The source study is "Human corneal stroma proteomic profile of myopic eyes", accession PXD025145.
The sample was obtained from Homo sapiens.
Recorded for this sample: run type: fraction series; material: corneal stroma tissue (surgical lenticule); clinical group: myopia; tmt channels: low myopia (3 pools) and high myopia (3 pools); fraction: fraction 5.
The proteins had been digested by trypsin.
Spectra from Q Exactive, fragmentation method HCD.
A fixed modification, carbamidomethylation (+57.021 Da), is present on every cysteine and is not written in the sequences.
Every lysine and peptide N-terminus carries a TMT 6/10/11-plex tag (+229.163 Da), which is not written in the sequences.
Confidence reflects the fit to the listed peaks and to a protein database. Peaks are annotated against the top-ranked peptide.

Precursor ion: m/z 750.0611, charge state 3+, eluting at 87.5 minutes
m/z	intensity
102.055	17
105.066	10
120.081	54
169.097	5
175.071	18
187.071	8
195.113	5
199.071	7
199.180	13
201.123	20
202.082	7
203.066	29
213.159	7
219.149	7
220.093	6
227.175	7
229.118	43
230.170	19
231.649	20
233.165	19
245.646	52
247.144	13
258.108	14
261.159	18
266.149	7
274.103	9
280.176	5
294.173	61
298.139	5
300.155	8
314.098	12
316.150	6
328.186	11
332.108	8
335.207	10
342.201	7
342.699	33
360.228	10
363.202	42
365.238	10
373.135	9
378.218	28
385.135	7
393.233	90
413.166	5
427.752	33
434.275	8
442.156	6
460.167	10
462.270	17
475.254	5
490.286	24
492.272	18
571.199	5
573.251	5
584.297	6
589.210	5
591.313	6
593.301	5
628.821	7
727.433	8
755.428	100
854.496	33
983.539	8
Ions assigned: b1 +Y (393.233); b2 +P (490.286); b5 +PPA (755.428); b6 +V (854.496); b7 +E (983.539); y2-H2O (203.066); y3-H2O (316.150); a1 (365.238); a5 (727.433); int(DAA) (258.108); int(PPA) (266.149); int(SDA) (274.103); int(AVE) (300.155); int(ESD-H2O) (314.098); int(DIV) (328.186); int(ESD) (332.108); int(LID) (342.201); int(IVF) (360.228); int(PPPA) (363.202); int(DAAD) (373.135); int(PPPAV) (462.270); int(DIVF) (475.254); int(PPPAVE) (591.313); E immonium (102.055); F immonium (120.081); tag ion (230.170)
Potential peptides: {"YPPPAVESDAADIVFLIDS": "high, 90%"}
Modified residues: only the fixed ones | Error: +4.5 ppm | Explained intensity: 51% | Precursor neutral mass: 2247.161 Da | Cleavage: one end was not made by the enzyme | Order taken from the database: P3-A5, S8-S19